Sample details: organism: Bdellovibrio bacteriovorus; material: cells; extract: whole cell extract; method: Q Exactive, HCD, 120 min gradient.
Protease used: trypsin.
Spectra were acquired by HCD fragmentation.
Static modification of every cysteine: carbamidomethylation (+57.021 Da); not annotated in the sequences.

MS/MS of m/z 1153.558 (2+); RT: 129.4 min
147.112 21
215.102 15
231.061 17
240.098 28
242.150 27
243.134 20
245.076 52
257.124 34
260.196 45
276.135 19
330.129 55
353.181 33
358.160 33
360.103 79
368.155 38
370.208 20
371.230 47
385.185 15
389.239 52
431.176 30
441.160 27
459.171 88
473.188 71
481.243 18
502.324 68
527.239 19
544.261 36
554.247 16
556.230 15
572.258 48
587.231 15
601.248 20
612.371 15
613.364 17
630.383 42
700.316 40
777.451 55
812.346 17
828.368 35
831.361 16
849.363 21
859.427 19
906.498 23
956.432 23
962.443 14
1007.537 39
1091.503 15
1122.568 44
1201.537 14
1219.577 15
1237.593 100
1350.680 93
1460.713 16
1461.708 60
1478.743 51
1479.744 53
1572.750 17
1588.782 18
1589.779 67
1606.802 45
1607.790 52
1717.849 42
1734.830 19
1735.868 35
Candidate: VDDELQQQLDDTEFQIELK [confident]
Mods: none
Formula: C99H156N24O39
Matched intensity: 82%
Bond coverage: 17 of 18
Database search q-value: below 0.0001
Measured neutral mass: 2305.101 Da
Peak annotations: y1 at 147.112; b2 at 215.102; int. DD at 231.061; int. LQ at 242.150; int. EL at 243.134; int. DE at 245.076; int. QQ at 257.124; y2 at 260.196; int. FQ at 276.135; b3 at 330.129; int. DEL at 358.160; int. DDE at 360.103; int. LQQ at 370.208; y3-H2O at 371.230; int. QQQ at 385.185; y3 at 389.239; a4 at 431.176; b4-H2O at 441.160; b4 at 459.171; int. DDEL at 473.188; y4 at 502.324; a5 at 544.261; b5-H2O at 554.247; b5 at 572.258; y5-H2O at 612.371; y5-NH3 at 613.364; y5 at 630.383; b6 at 700.316; y6 at 777.451; b7 at 828.368; y14-NH3 2+ at 859.427; y7 at 906.498; b8 at 956.432; y8 at 1007.537; y9 at 1122.568; y10-H2O at 1219.577; y10 at 1237.593; y11 at 1350.680; y12-H2O at 1460.713; y12-NH3 at 1461.708; y12 at 1478.743; y12 isotope at 1479.744; y13-H2O at 1588.782; y13-NH3 at 1589.779; y13 at 1606.802; y14-NH3 at 1717.849